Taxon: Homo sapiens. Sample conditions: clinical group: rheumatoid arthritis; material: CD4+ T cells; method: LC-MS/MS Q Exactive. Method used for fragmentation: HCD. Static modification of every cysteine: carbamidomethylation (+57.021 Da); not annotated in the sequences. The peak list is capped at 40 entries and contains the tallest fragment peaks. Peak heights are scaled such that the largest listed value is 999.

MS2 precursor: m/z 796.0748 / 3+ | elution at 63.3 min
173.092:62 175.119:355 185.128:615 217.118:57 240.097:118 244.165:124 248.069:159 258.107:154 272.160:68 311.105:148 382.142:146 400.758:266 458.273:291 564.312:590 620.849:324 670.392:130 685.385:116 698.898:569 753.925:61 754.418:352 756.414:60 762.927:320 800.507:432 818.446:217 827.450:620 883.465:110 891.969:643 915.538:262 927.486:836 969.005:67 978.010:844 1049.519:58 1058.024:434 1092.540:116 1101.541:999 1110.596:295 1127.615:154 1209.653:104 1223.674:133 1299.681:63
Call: ALSCTAEEQGVLPDDLSGVIRR, 0.99
Calculated monoisotopic mass: 2385.1958 Da | Intensity explained: 94% | Backbone bonds with an ion: 14 of 21 | Protein: Guanine nucleotide-binding protein G(i) subunit alpha-2 (GNAI2, P04899) | Position in protein: 109-130 | Organism: Homo sapiens | Order taken from the database: A1-L2, P13-D14, L16-R21
Explained peaks: internal TA = 173.092; y1 = 175.119; b2 = 185.128; internal EQ-18 = 240.097; a3 = 244.165; internal SC = 248.069; internal EQ = 258.107; b3 = 272.160; y7^2+ = 400.758; y8^2+ = 458.273; y10^2+ = 564.312; y11^2+ = 620.849; y12^2+ = 670.392; y13^2+ = 698.898; y14-18^2+ = 753.925; y14-17^2+ = 754.418; y14^2+ = 762.927; y7 = 800.507; y15-18^2+ = 818.446; y15^2+ = 827.450; y16-17^2+ = 883.465; y16^2+ = 891.969; y8 = 915.538; y17^2+ = 927.486; y18-18^2+ = 969.005; y18^2+ = 978.010; y19-17^2+ = 1049.519; y19^2+ = 1058.024; y20-18^2+ = 1092.540; y20^2+ = 1101.541; y10-17 = 1110.596; y10 = 1127.615; y11-17 = 1223.674